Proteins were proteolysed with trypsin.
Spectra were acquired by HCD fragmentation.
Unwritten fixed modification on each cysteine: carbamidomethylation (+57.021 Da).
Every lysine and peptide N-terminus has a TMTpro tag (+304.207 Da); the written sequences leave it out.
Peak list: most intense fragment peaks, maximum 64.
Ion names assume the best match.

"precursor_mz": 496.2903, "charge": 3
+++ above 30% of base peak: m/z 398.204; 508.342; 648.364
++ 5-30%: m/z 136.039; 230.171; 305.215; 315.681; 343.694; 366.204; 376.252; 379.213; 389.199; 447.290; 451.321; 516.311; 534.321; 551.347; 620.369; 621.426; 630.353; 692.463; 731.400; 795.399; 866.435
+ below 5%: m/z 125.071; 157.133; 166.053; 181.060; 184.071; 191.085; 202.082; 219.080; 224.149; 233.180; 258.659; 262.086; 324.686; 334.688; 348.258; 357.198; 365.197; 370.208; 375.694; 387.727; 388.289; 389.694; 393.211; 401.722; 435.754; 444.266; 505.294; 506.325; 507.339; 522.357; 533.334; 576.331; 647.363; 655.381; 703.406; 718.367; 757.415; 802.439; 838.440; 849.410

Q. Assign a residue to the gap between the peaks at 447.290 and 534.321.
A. The match is serine (S): gap 87.031, residue mass 87.032.

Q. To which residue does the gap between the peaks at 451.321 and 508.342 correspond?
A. The interval measures 57.021 and matches glycine (G), residue mass 57.021.

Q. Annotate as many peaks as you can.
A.
ion	m/z
y_1	451.321
y_2	508.342
y_3	621.426
y_4	692.463
b_1	376.252
b_2	447.290
b_3	534.321
b_4	648.364
b_5	795.399
b_6	866.435
b_3-H2O	516.311
b_4-H2O	630.353
b_5-CH4SO	731.400
b_6-CH4SO	802.439
b_6-NH3	849.410
a_1	348.258
a_3	506.325
a_4	620.369
a_6	838.440
internal-SN-H2O	184.071
internal-M[Oxidation]A-CO	191.085
internal-SN	202.082
internal-M[Oxidation]A	219.080
internal-NM[Oxidation]	262.086
intact tag	305.215

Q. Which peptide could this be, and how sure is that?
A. AASNM[Oxidation]ALGK (confident, 99%)

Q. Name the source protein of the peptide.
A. Serine/threonine-protein phosphatase 5 (PPP5C, P53041), residues 103 to 111.

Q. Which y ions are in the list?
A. y1, y2, y3 and y4.

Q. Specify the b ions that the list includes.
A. b1, b2, b3, b4, b5 and b6.

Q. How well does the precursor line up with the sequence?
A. +1.4 ppm, based on a calculated m/z of 496.2896.